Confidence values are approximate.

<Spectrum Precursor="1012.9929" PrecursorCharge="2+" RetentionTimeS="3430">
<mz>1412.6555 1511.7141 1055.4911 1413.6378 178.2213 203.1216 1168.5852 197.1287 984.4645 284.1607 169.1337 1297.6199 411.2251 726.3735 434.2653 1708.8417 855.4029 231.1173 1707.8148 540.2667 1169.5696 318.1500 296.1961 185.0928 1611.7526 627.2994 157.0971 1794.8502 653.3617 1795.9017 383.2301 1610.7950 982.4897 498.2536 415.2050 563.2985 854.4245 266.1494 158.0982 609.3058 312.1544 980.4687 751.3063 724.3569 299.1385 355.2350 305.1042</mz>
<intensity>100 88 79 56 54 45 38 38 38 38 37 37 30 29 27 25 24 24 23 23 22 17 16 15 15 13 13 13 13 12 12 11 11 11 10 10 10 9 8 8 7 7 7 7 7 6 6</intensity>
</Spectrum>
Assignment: MVSPVVDEIAEEYESSIK - 99%
Formula: C88H141N19O33S; Calculated mass: 2023.9660 Da; Precursor mass error: +2.6 ppm; Explained intensity: 74%; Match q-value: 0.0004; Protein: Thioredoxin (trxA, P50254); Precursor neutral mass: 2023.971 Da; Residues whose order the peaks leave open: M1-V2, S15-K18
Fragment annotation: 157.0971 SP-CO internal, 169.1337 PV-CO internal, 185.0928 SP internal, 197.1287 PV internal, 203.1216 a2, 231.1173 b2, 266.1494 VSP-H2O internal, 284.1607 VSP internal, 296.1961 PVV internal, 318.1500 b3, 383.2301 VSPV internal, 411.2251 PVVD internal, 415.2050 b4, 434.2653 y4, 540.2667 PVVDE internal, 563.2985 y5, 726.3735 y6, 854.4245 y15++, 855.4029 y7, 984.4645 y8, 1055.4911 y9, 1168.5852 y10, 1297.6199 y11, 1412.6555 y12, 1511.7141 y13, 1610.7950 y14, 1707.8148 y15, 1794.8502 y16

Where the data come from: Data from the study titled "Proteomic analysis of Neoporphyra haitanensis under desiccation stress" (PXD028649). The sample derives from Pyropia haitanensis. Sample details: material: thalli; treatment: hydrated (control). Proteins were digested with trypsin. Which instrument and fragmentation? Orbitrap Fusion Lumos and HCD.